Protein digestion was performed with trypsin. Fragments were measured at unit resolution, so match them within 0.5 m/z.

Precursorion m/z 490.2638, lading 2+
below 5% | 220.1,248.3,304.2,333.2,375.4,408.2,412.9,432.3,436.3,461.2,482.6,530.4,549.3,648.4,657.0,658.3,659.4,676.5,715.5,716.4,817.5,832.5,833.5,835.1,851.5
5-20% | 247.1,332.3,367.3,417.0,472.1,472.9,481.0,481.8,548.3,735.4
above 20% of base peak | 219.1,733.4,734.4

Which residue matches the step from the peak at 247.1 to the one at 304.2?
The gap is 57.1, which matches glycine (G), residue mass 57.0.

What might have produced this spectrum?
FVGQSEGKK
Confidence: 0.99
Alternative assignments: nothing close

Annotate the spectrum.
219.1 (a2), 247.1 (b2), 304.2 (b3), 332.3 (y3), 367.3 (y7 2+), 417.0 (y8 2+), 432.3 (b4), 461.2 (y4), 481.0 (p-H2O 2+), 548.3 (y5), 549.3 (y5 isotope), 648.4 (b6), 676.5 (y6), 715.5 (y7-H2O), 716.4 (y7-NH3), 733.4 (y7), 734.4 (y7 isotope), 832.5 (y8), 833.5 (b8)

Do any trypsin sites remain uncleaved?
1 (after K8).

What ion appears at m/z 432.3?
Ion b4 is the peak at m/z 432.3: the first 4 residues (FVGQ), charge 1+.

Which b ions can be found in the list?
b2, b3, b4, b6 and b8.

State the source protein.
SAFB-like transcription modulator (SLTM, Q9NWH9), residues 796 to 804.